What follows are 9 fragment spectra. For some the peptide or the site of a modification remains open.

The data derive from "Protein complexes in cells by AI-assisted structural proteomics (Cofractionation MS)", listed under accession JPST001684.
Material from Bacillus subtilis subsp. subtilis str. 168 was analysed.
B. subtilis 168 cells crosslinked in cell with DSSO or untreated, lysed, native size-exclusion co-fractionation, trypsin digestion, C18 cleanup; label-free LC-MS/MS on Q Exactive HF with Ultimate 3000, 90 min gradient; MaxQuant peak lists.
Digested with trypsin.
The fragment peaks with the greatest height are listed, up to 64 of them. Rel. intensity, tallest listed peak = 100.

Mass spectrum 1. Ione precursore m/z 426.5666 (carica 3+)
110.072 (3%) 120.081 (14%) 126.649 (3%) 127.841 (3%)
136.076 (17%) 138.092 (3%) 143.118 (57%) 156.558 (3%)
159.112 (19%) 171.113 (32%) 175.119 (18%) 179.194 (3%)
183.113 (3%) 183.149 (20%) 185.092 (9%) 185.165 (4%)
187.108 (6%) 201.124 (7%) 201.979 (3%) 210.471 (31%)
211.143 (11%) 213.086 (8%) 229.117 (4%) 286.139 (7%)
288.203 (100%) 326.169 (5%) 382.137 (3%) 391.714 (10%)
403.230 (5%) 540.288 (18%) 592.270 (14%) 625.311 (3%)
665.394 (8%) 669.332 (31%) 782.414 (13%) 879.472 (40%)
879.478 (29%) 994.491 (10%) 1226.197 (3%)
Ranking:
1. LGIDPLEHDIR (99%)
Peak identities: imm H = 110.072 | a2 = 143.118 | b2 = 171.113 | y1 = 175.119 | internal PL-CO = 183.149 | internal DP-CO = 185.092 | internal ID-CO = 201.124 | internal PL = 211.143 | internal DP = 213.086 | internal ID = 229.117 | internal GID = 286.139 | y2 = 288.203 | internal IDP = 326.169 | internal EHD = 382.137 | y6++ = 391.714 | y3 = 403.230 | y4 = 540.288 | internal PLEHD = 592.270 | y5 = 669.332 | y6 = 782.414 | y7 = 879.472 | y8 = 994.491

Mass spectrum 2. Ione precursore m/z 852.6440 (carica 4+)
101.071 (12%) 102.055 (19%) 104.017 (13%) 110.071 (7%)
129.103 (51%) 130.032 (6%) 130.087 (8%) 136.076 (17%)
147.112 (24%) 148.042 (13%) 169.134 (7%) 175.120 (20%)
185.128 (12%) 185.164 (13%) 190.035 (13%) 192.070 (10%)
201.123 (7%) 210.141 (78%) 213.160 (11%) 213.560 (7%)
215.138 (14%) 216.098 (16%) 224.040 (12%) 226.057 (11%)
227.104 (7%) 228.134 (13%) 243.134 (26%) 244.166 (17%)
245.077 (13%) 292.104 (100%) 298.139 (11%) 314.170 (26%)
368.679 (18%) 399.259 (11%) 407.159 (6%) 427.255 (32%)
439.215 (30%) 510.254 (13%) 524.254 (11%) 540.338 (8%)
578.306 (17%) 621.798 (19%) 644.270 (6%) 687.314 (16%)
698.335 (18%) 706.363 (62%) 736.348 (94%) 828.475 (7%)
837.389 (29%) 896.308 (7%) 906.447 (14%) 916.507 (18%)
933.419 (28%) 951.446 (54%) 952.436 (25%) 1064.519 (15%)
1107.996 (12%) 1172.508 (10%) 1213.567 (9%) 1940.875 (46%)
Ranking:
1. LGGAAHAQPIKLDYC[+71.0371]SN[+0.9840]C[+71.0371]NDELNTPEAYEK (65%)
2. LGGAAHAQPIKLDYC[+71.0371]SNC[+71.0371]N[+0.9840]DELNTPEAYEK (15%)
The fragments leave the site open.
Peak identities under the best match: imm Q = 101.071 | imm E = 102.055 | imm H = 110.071 | y1-H2O = 129.103 | y1-NH3 = 130.087 | imm Y = 136.076 | y1 = 147.112 | b3 = 228.134 | internal PEA = 298.139 | y6++ = 368.679 | y3 = 439.215 | y4 = 510.254 | y9-NH3++ = 524.254 | b7 = 578.306 | b8 = 706.363 | y6 = 736.348 | y7 = 837.389 | b17++ = 906.447 | b10 = 916.507 | y8-H2O = 933.419 | y8 = 951.446 | y9 = 1064.519 | b20++ = 1107.996 | b21++ = 1172.508

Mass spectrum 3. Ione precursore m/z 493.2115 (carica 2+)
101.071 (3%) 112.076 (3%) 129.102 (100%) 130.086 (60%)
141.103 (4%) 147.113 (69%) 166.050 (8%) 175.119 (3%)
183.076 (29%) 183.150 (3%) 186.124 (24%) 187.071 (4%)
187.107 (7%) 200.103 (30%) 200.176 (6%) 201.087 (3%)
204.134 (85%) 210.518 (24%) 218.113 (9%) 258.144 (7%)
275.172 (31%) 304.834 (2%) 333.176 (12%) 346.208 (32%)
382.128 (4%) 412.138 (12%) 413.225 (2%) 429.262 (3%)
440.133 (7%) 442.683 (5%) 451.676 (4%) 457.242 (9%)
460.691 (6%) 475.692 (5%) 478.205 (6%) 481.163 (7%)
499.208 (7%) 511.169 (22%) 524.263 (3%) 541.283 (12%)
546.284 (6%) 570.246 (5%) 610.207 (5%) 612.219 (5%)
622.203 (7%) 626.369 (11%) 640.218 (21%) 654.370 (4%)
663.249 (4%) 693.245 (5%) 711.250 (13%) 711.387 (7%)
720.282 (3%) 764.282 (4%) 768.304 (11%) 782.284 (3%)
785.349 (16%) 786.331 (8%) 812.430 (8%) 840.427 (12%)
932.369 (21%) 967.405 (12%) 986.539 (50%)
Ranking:
1. AQSEAEAAGK and an aluminium ion in place of three protons (+23.958 Da), position not fixed by the fragments (90%)
Peak identities: imm Q = 101.071 | y1-H2O = 129.102 | y1-NH3 = 130.086 | y1 = 147.113 | b2-NH3 = 183.076 | y2-H2O = 186.124 | y2-NH3 = 187.107 | b2 = 200.103 | internal AE = 201.087 | y2 = 204.134 | y3-NH3 = 258.144 | y3 = 275.172 | y4 = 346.208 | a4 = 412.138 | b4 = 440.133 | y5-H2O = 457.242 | b5 = 511.169 | y6 = 546.284 | a6 = 612.219 | b6-H2O = 622.203 | b6 = 640.218 | b7-H2O = 693.245 | b7 = 711.250 | b8-H2O = 764.282 | y8-H2O = 768.304 | b8 = 782.284 | y8 = 786.331

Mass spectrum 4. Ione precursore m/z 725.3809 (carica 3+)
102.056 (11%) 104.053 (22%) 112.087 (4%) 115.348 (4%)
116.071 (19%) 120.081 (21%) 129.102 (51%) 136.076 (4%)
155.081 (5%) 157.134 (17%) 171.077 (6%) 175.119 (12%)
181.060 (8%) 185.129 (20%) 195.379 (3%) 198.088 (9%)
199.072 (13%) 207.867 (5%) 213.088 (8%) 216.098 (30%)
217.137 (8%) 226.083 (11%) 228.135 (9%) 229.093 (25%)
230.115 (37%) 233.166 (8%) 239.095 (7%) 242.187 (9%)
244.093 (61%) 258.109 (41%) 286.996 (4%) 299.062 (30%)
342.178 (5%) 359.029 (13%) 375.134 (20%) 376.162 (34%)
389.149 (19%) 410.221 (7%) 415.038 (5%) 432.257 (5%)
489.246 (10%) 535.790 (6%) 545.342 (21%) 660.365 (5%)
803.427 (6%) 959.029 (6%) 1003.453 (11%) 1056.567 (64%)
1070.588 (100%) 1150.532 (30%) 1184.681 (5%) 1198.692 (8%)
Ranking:
1. NEMINNFIKPGLE[Methyl]DLAVSR (85%)
Peak identities: imm E = 102.056 | imm M = 104.053 | imm R-NH3 = 112.087 | imm F = 120.081 | y1 = 175.119 | a2 = 216.098 | b2-H2O = 226.083 | b2 = 244.093 | internal INN = 342.178 | b3 = 375.134 | internal NNF = 376.162 | y4 = 432.257 | internal INNF = 489.246 | y10++ = 535.790 | y5 = 545.342 | y6 = 660.365 | y7 = 803.427 | y10 = 1070.588 | y11 = 1198.692

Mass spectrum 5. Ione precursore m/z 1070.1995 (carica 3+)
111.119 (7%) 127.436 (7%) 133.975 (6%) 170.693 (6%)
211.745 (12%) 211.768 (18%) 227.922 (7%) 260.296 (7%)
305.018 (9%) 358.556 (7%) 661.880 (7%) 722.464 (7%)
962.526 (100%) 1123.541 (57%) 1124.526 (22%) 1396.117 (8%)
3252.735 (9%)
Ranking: no peptide assigned

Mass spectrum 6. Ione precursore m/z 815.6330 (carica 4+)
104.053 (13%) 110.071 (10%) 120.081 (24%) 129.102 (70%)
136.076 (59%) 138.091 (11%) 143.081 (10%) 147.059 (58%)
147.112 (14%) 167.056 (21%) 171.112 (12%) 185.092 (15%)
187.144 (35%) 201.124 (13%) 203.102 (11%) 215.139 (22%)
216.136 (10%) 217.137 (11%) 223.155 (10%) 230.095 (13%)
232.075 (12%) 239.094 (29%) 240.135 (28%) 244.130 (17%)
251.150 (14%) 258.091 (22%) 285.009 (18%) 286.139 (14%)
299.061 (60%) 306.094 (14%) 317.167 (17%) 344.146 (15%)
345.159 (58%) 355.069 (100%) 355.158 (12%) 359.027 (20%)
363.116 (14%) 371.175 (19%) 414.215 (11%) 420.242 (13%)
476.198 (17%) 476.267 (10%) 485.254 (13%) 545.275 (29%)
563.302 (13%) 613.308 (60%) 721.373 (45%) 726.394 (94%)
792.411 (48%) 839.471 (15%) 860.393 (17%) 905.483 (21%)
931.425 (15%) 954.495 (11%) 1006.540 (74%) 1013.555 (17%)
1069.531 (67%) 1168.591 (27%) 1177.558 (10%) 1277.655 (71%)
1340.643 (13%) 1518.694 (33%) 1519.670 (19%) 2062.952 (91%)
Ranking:
1. IGC[+71.0371]MIAATTTYPMTSKPEDVFAAMEN[-17.0265]ERK (35%)
Peak identities: imm M = 104.053 | imm F = 120.081 | y1-H2O = 129.102 | imm Y = 136.076 | y1 = 147.112 | b2 = 171.112 | internal AAT = 244.130 | a3 = 317.167 | internal EDV = 344.146 | b3 = 345.159 | internal GC[+71.0371]M = 363.116 | b4 = 476.198 | internal PMTSK = 545.275 | y7 = 860.393 | y8 = 931.425 | y10 = 1177.558 | y13 = 1518.694 | y18 = 2062.952

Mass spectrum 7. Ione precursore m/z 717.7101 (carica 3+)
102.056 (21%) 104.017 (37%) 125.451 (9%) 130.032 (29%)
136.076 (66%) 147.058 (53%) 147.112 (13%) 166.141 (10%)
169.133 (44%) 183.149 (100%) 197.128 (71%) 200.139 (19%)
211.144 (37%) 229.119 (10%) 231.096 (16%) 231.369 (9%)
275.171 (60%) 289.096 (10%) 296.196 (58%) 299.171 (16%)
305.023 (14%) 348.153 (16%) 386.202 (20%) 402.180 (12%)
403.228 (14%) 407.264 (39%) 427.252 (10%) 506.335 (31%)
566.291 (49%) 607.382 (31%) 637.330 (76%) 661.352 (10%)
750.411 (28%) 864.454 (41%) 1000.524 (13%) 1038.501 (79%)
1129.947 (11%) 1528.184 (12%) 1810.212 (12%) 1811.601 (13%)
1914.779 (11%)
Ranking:
1. PLPVVTYTEIC[+71.0371]NLAYQGAK (90%)
Peak identities: imm E = 102.056 | imm Y = 136.076 | y1 = 147.112 | internal PV-CO = 169.133 | a2 = 183.149 | internal PV = 197.128 | y2-H2O = 200.139 | b2 = 211.144 | internal TE = 231.096 | y3 = 275.171 | internal C[+71.0371]N = 289.096 | internal PVV = 296.196 | internal NLA = 299.171 | y4-NH3 = 386.202 | internal IC[+71.0371]N = 402.180 | y4 = 403.228 | b4 = 407.264 | b5 = 506.335 | y5 = 566.291 | b6 = 607.382 | y6 = 637.330 | internal PVVTYT = 661.352 | y7 = 750.411 | y8 = 864.454 | b9 = 1000.524 | y9 = 1038.501

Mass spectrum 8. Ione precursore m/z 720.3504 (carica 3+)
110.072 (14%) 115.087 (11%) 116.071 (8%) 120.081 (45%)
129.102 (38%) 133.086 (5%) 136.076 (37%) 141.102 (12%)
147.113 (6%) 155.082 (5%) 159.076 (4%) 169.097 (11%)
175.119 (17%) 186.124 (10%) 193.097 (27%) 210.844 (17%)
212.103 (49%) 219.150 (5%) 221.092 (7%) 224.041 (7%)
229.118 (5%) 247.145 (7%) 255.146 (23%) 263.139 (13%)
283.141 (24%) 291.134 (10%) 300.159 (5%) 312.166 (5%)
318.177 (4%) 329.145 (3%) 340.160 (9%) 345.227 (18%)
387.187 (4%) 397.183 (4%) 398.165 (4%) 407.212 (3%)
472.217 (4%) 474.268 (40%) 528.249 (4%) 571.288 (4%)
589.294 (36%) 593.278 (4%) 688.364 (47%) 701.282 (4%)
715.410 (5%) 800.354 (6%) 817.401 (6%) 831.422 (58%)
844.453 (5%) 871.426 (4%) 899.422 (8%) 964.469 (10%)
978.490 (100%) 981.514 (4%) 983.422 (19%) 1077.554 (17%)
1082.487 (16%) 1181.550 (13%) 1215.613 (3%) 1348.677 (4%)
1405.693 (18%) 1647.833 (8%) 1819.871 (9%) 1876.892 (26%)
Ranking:
1. GGPAGGDGGKGGDVVFE[Methyl]VDEGLR (90%)
Peak identities: imm F = 120.081 | internal PA-CO = 141.102 | internal GP = 155.082 | internal PA = 169.097 | y1 = 175.119 | internal GK = 186.124 | b3 = 212.103 | internal VF-CO = 219.150 | internal VF = 247.145 | a4 = 255.146 | internal FE[Methyl]-CO = 263.139 | b4 = 283.141 | internal FE[Methyl] = 291.134 | a5 = 312.166 | internal GGDV = 329.145 | b5 = 340.160 | y3 = 345.227 | b6 = 397.183 | internal PAGGD = 398.165 | y7-H2O++ = 407.212 | y4 = 474.268 | y5-H2O = 571.288 | y5 = 589.294 | y6 = 688.364 | y7 = 831.422 | y8 = 978.490 | b13 = 983.422 | y9 = 1077.554 | b14 = 1082.487 | b15 = 1181.550 | y12 = 1348.677 | y13 = 1405.693 | y16 = 1647.833 | y18 = 1819.871 | y19 = 1876.892

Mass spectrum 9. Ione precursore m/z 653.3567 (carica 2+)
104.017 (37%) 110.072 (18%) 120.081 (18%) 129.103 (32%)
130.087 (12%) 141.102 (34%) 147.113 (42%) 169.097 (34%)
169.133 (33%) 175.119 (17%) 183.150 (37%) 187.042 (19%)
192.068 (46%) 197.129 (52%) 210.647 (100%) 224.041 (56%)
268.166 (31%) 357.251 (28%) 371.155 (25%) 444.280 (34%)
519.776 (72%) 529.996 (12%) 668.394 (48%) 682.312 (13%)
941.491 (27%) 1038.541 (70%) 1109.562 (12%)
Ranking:
1. VPAPTGDPE[Methyl]APLK (85%)
Peak identities: y1-H2O = 129.103 | y1-NH3 = 130.087 | internal PA-CO = 141.102 | y1 = 147.113 | internal PA = 169.097 | a2 = 169.133 | b2 = 197.129 | b3 = 268.166 | y3 = 357.251 | internal PTGD = 371.155 | y10++ = 519.776 | y6 = 668.394 | y9 = 941.491 | y10 = 1038.541